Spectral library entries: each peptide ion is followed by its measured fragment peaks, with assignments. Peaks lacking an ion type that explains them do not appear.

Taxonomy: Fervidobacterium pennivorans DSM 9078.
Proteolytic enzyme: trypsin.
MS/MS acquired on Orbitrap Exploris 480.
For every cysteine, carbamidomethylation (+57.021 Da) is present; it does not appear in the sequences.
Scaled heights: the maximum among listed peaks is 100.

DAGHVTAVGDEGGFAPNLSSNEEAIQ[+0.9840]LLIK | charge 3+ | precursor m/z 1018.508
120.081 = 100 (immonium F)
129.102 = 23 (y1-H2O+)
130.086 = 13 (y1-NH3+)
147.113 = 27 (y1+)
184.109 = 10 (internal-PN-CO)
185.128 = 19 (internal-AI)
212.103 = 48 (internal-PN)
259.093 = 10 (internal-EE)
260.196 = 21 (y2+)
325.185 = 22 (internal-PNL)
373.282 = 11 (y3+)
480.219 = 19 (b5+)
486.367 = 15 (y4+)
581.264 = 13 (b6+)
634.292 = 19 (b7-H2O+)
652.302 = 18 (b7+)
751.377 = 47 (b8+)
835.452 = 32 (y15++)
923.435 = 16 (b10+)
928.578 = 14 (y8+)
1052.465 = 15 (b11+)
1166.509 = 48 (b13+)
1171.664 = 11 (y10+)
1258.693 = 21 (y11+)
1313.584 = 23 (b14+)
1345.730 = 32 (y12+)
1384.609 = 51 (b15+)
1669.919 = 44 (y15+)
How sure: highly likely